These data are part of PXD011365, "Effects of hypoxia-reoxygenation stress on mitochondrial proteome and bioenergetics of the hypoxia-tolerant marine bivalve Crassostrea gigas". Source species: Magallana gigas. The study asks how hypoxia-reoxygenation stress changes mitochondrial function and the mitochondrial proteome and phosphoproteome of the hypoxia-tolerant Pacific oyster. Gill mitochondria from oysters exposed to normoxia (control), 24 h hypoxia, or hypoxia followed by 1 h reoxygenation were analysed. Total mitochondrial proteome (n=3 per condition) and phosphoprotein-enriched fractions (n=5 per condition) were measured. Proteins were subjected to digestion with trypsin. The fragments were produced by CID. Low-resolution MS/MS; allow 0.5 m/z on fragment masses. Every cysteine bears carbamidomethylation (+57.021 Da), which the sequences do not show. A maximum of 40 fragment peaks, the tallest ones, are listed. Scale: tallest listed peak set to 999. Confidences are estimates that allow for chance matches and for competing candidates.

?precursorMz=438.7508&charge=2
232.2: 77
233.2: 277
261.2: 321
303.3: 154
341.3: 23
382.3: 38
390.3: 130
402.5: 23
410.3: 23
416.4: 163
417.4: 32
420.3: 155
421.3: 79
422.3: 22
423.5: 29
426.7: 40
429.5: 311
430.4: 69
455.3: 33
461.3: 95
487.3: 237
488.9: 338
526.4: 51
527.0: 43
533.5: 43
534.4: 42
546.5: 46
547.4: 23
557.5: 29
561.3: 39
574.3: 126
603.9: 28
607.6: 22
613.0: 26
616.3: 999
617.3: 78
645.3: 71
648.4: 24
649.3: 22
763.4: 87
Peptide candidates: {"IFEALAGR": "99%"}
Modifications: none
Molecular formula: C40H65N11O11
Monoisotopic mass: 875.4865 Da
Error: +0.6 ppm
Intensity explained: 72%
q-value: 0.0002
Protein match: Ubiquitin-like domain-containing protein (CGI_10005871, K1PW64)
Order not shown by the fragments: G7-R8
Peaks accounted for:
232.2: 77 [y2]
233.2: 277 [a2]
261.2: 321 [b2]
303.3: 154 [y3]
341.3: 23 [?]
382.3: 38 [y7 2+]
390.3: 130 [b3]
402.5: 23 [?]
410.3: 23 [?]
416.4: 163 [y4]
417.4: 32 [y4 isotope]
420.3: 155 [?]
421.3: 79 [?]
422.3: 22 [?]
423.5: 29 [?]
426.7: 40 [?]
429.5: 311 [precursor-H2O 2+]
430.4: 69 [?]
455.3: 33 [?]
461.3: 95 [b4]
487.3: 237 [y5]
488.9: 338 [?]
526.4: 51 [?]
527.0: 43 [?]
533.5: 43 [?]
534.4: 42 [?]
546.5: 46 [?]
547.4: 23 [?]
557.5: 29 [?]
561.3: 39 [?]
574.3: 126 [b5]
603.9: 28 [?]
607.6: 22 [?]
613.0: 26 [?]
616.3: 999 [y6]
617.3: 78 [y6 isotope]
645.3: 71 [b6]
648.4: 24 [?]
649.3: 22 [?]
763.4: 87 [y7]